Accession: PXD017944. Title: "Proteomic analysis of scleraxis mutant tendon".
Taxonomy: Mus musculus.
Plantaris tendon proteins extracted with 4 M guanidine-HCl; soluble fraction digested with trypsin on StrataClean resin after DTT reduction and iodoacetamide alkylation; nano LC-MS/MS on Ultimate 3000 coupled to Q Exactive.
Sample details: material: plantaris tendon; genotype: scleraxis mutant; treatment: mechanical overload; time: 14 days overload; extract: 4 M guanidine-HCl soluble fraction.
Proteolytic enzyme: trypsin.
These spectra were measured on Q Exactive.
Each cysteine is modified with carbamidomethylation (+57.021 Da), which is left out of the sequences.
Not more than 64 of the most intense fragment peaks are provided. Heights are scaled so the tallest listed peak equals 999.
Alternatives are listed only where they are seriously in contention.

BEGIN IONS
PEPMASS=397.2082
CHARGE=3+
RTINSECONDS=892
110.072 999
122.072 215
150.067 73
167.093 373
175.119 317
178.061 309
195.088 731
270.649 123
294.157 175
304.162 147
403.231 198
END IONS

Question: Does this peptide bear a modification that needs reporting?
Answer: None.

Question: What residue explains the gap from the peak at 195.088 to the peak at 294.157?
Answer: Gap 99.069: valine (V), residue mass 99.068.

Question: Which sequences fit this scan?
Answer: GHVLENHVER (near certain)

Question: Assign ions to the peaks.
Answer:
110.072	Imm-H
167.093	a(2)
175.119	y(1)
195.088	b(2)
270.649	y(4)++
294.157	b(3)
304.162	y(2)
403.231	y(3)

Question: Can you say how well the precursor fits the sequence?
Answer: The calculated m/z equals 397.2073; accordingly, the error equals +2.4 ppm.

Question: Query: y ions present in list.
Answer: y1, y2, y3 and y4.